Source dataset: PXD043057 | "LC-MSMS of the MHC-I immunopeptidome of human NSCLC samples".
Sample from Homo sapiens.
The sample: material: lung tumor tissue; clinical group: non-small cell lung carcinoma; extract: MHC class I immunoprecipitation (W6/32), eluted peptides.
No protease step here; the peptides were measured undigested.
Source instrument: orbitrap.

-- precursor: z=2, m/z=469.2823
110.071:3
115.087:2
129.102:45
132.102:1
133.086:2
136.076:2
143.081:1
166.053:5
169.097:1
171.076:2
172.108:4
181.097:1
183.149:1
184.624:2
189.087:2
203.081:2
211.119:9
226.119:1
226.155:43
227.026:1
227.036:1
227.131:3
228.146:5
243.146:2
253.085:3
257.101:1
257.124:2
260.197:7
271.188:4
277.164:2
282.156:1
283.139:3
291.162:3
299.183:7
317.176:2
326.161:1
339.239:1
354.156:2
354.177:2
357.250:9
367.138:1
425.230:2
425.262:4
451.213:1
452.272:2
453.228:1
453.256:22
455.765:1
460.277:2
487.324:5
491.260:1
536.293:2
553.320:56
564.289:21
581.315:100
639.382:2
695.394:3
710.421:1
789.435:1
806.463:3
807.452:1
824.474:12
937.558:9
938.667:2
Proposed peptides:
- ARAPGQPKI | 0.99
Mods: none
Chemical formula: C41H72N14O11
Precursor neutral mass: 936.550 Da
Order not fixed by the main ion series: A1-R2, P4-G5
Explained peaks: 132.10 is y(1), 169.10 is internal AP, 211.12 is b(2)-NH3, 226.12 is internal QP, 226.16 is internal PK, 227.13 is b(5)^2+, 228.15 is b(2), 260.20 is y(2), 271.19 is a(3), 282.16 is b(3)-NH3, 283.14 is internal PGQ, 291.16 is b(6)^2+, 299.18 is b(3), 339.24 is y(3)-H2O, 354.18 is internal APGQ, 357.25 is y(3), 425.26 is a(5), 453.26 is b(5), 460.28 is prec-H2O^2+, 553.32 is a(6), 564.29 is b(6)-NH3, 581.32 is b(6), 639.38 is y(6), 710.42 is y(7), 789.44 is b(8)-NH3, 806.46 is b(8), 937.56 is prec